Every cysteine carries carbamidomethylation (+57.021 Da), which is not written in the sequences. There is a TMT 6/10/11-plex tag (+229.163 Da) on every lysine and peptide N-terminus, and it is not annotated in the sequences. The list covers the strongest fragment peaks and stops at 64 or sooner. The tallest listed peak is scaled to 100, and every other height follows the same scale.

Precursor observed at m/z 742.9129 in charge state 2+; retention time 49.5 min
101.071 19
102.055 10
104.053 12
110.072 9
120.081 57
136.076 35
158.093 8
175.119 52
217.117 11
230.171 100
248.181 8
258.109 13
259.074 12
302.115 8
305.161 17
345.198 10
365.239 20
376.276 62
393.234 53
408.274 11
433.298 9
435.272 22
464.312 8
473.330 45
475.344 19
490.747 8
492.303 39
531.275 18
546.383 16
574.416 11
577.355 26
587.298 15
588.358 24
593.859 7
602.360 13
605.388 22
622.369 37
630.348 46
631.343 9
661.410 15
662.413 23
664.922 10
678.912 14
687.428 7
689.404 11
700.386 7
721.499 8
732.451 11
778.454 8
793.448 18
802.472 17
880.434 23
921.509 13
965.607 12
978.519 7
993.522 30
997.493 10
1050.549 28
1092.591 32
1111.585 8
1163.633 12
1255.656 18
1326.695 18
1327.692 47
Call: YVLGMQELFR (high, 99%)
Modified residues: only the fixed ones; Formula: C66[13C]4H110N15[15N]O17S; Precursor mass error: +3.5 ppm; Share of listed intensity explained: 49%; Backbone bonds with an ion: 9 of 9; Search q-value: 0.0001; Taxon: Rattus norvegicus; Measured neutral mass: 1483.811 Da; Residues the ladder does not order: none
Matched peaks:
- 101.071: immonium Q
- 102.055: immonium E
- 104.053: immonium M
- 120.081: immonium F
- 136.076: immonium Y
- 158.093: y1-NH3
- 175.119: y1
- 230.171: intact tag
- 305.161: y2-NH3
- 365.239: a1
- 393.234: b1
- 435.272: y3
- 464.312: a2
- 492.303: b2
- 605.388: b3
- 662.413: b4
- 793.448: b5
- 880.434: y7
- 921.509: b6
- 993.522: y8
- 1050.549: b7
- 1092.591: y9
- 1163.633: b8

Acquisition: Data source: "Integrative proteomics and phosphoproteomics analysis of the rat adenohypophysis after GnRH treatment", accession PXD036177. Origin (species): Rattus norvegicus. Experimental condition: material: adenohypophysis; multiplexed conditions: negative control and GnRH (gonadorelin) treated. The protease here was trypsin. The spectra come from Q Exactive HF, and fragmentation was by HCD.